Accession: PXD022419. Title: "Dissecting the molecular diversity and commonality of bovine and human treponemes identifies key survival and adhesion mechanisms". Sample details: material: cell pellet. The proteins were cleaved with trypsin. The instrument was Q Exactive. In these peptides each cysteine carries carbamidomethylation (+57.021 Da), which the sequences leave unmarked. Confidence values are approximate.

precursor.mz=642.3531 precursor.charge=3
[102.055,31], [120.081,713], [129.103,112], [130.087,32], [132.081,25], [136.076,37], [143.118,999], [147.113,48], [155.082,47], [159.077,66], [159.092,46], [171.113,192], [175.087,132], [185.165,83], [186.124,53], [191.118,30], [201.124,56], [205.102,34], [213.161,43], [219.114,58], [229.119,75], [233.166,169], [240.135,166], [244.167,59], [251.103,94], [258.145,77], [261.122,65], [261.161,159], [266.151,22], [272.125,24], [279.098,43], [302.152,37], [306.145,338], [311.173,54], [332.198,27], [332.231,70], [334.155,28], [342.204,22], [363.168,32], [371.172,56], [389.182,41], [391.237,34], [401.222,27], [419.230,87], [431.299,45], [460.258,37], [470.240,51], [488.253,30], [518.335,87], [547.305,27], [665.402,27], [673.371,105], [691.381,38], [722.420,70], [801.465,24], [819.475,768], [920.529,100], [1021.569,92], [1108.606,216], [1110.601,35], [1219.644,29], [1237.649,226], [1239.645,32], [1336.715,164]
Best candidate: GISAFIVESTTPGFSVGKK
Match probability: 99%
Modifications: none; Calculated monoisotopic mass: 1924.0306 Da; Intensity explained: 84%; Bonds covered: 14 of 18; From protein: Cyclohex-1-ene-1-carbonyl-CoA dehydrogenase (bcd, A0A0B7GY05); Residues: 182-200
Peak assignments:
102.055  imm E
120.081  imm F
129.103  y(1)-H2O
130.087  y(1)-NH3
143.118  a(2)
147.113  y(1)
155.082  internal-PG
159.077  internal-SA
171.113  b(2)
185.165  internal-IV-CO
186.124  internal-GK
191.118  internal-AF-CO
201.124  internal-IS
213.161  internal-IV
219.114  internal-AF
229.119  internal-VE
233.166  internal-FI-CO
240.135  b(3)-H2O
258.145  b(3)
261.161  internal-FI
302.152  internal-PGF
306.145  internal-SAF
311.173  b(4)-H2O
332.198  internal-AFI
332.231  y(3)
342.204  internal-IVE
389.182  internal-PGFS
419.230  internal-ISAF
431.299  y(4)
488.253  internal-PGFSV
518.335  y(5)
665.402  y(6)
722.420  y(7)
801.465  y(8)-H2O
819.475  y(8)
920.529  y(9)
1021.569  y(10)
1108.606  y(11)
1219.644  y(12)-H2O
1237.649  y(12)
1336.715  y(13)